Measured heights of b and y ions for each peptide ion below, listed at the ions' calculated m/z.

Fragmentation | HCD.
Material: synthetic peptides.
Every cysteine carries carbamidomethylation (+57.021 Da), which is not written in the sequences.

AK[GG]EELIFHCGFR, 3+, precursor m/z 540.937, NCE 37
x: 175.119 | abundance: 15 | label: y1
x: 314.182 | abundance: 5 | label: b2
x: 322.187 | abundance: 3 | label: y2
x: 338.653 | abundance: 35 | label: y5^2+
x: 379.209 | abundance: 20 | label: y3
x: 412.187 | abundance: 19 | label: y6^2+
x: 443.225 | abundance: 2 | label: b3
x: 468.729 | abundance: 11 | label: y7^2+
x: 525.271 | abundance: 8 | label: y8^2+
x: 539.240 | abundance: 71 | label: y4
x: 572.267 | abundance: 3 | label: b4
x: 589.792 | abundance: 9 | label: y9^2+
x: 654.314 | abundance: 18 | label: y10^2+
x: 676.298 | abundance: 76 | label: y5
x: 685.352 | abundance: 7 | label: b5
x: 798.436 | abundance: 2 | label: b6
x: 823.367 | abundance: 100 | label: y6
x: 936.451 | abundance: 34 | label: y7
x: 1049.535 | abundance: 14 | label: y8
x: 1178.578 | abundance: 7 | label: y9
x: 1307.620 | abundance: 3 | label: y10

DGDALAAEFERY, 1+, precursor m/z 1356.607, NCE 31
x: 288.083 | abundance: 6 | label: b3
x: 338.182 | abundance: 24 | label: y2
x: 359.120 | abundance: 13 | label: b4
x: 467.225 | abundance: 3 | label: y3
x: 472.204 | abundance: 9 | label: b5
x: 543.241 | abundance: 13 | label: b6
x: 614.293 | abundance: 30 | label: y4
x: 743.321 | abundance: 9 | label: b8
x: 814.373 | abundance: 5 | label: y6
x: 885.410 | abundance: 4 | label: y7
x: 890.389 | abundance: 3 | label: b9
x: 998.494 | abundance: 4 | label: y8
x: 1019.432 | abundance: 2 | label: b10
x: 1069.531 | abundance: 100 | label: y9
x: 1175.533 | abundance: 9 | label: b11
x: 1184.558 | abundance: 4 | label: y10
x: 1241.580 | abundance: 83 | label: y11

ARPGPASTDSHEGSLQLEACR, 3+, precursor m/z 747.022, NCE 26
x: 175.119 | abundance: 13 | label: y1
x: 228.146 | abundance: 17 | label: b2
x: 335.150 | abundance: 7 | label: y2
x: 406.187 | abundance: 18 | label: y3
x: 470.728 | abundance: 6 | label: b10^2+
x: 535.229 | abundance: 20 | label: y4
x: 539.257 | abundance: 43 | label: b11^2+
x: 603.779 | abundance: 100 | label: b12^2+
x: 632.289 | abundance: 26 | label: b13^2+
x: 648.313 | abundance: 43 | label: y5
x: 650.309 | abundance: 21 | label: y11^2+
x: 675.805 | abundance: 33 | label: b14^2+
x: 693.825 | abundance: 65 | label: y12^2+
x: 732.347 | abundance: 24 | label: b15^2+
x: 776.372 | abundance: 40 | label: y6
x: 796.377 | abundance: 39 | label: b16^2+
x: 852.919 | abundance: 20 | label: b17^2+
x: 853.416 | abundance: 87 | label: b9
x: 889.456 | abundance: 17 | label: y7
x: 917.440 | abundance: 17 | label: b18^2+
x: 929.423 | abundance: 7 | label: y17^2+
x: 940.448 | abundance: 30 | label: b10
x: 952.958 | abundance: 6 | label: b19^2+
x: 976.488 | abundance: 18 | label: y8
x: 1006.461 | abundance: 37 | label: y19^2+
x: 1032.974 | abundance: 5 | label: b20^2+
x: 1033.510 | abundance: 85 | label: y9
x: 1077.507 | abundance: 6 | label: b11
x: 1162.552 | abundance: 45 | label: y10

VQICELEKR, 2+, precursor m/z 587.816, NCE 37
x: 175.119 | abundance: 34 | label: y1
x: 228.134 | abundance: 67 | label: b2
x: 303.214 | abundance: 35 | label: y2
x: 341.218 | abundance: 4 | label: b3
x: 417.711 | abundance: 11 | label: y6^2+
x: 432.257 | abundance: 8 | label: y3
x: 474.253 | abundance: 5 | label: y7^2+
x: 538.282 | abundance: 2 | label: y8^2+
x: 545.341 | abundance: 20 | label: y4
x: 674.383 | abundance: 26 | label: y5
x: 834.414 | abundance: 82 | label: y6
x: 947.498 | abundance: 100 | label: y7
x: 1075.556 | abundance: 5 | label: y8

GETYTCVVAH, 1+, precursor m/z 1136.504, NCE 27
x: 156.077 | abundance: 20 | label: y1
x: 227.114 | abundance: 26 | label: y2
x: 326.182 | abundance: 88 | label: y3
x: 425.251 | abundance: 32 | label: y4
x: 585.281 | abundance: 58 | label: y5
x: 712.261 | abundance: 43 | label: b6
x: 811.329 | abundance: 95 | label: b7
x: 910.398 | abundance: 100 | label: b8
x: 981.435 | abundance: 80 | label: b9

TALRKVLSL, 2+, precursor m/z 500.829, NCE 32
x: 132.102 | abundance: 28 | label: y1
x: 173.092 | abundance: 37 | label: b2
x: 219.134 | abundance: 100 | label: y2
x: 286.176 | abundance: 3 | label: b3
x: 332.218 | abundance: 5 | label: y3
x: 335.224 | abundance: 18 | label: b6^2+
x: 358.245 | abundance: 3 | label: y6^2+
x: 391.766 | abundance: 39 | label: b7^2+
x: 414.787 | abundance: 11 | label: y7^2+
x: 435.282 | abundance: 30 | label: b8^2+
x: 442.277 | abundance: 11 | label: b4
x: 450.305 | abundance: 13 | label: y8^2+
x: 559.381 | abundance: 4 | label: y5
x: 570.372 | abundance: 32 | label: b5
x: 669.441 | abundance: 77 | label: b6
x: 715.482 | abundance: 15 | label: y6
x: 782.525 | abundance: 96 | label: b7
x: 828.567 | abundance: 32 | label: y7
x: 869.557 | abundance: 12 | label: b8
x: 899.604 | abundance: 7 | label: y8

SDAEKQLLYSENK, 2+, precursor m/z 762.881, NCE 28
x: 147.113 | abundance: 17 | label: y1
x: 203.066 | abundance: 19 | label: b2
x: 261.156 | abundance: 68 | label: y2
x: 274.103 | abundance: 38 | label: b3
x: 390.198 | abundance: 15 | label: y3
x: 403.146 | abundance: 39 | label: b4
x: 477.230 | abundance: 79 | label: y4
x: 531.241 | abundance: 13 | label: b5
x: 561.811 | abundance: 43 | label: y9^2+
x: 626.333 | abundance: 19 | label: y10^2+
x: 640.294 | abundance: 76 | label: y5
x: 659.299 | abundance: 38 | label: b6
x: 661.851 | abundance: 100 | label: y11^2+
x: 719.365 | abundance: 9 | label: y12^2+
x: 753.378 | abundance: 65 | label: y6
x: 772.384 | abundance: 40 | label: b7
x: 866.462 | abundance: 57 | label: y7
x: 885.468 | abundance: 46 | label: b8
x: 994.520 | abundance: 77 | label: y8
x: 1048.531 | abundance: 34 | label: b9
x: 1122.615 | abundance: 37 | label: y9
x: 1135.563 | abundance: 8 | label: b10
x: 1251.658 | abundance: 10 | label: y10
x: 1264.606 | abundance: 16 | label: b11
x: 1322.695 | abundance: 5 | label: y11
x: 1378.649 | abundance: 8 | label: b12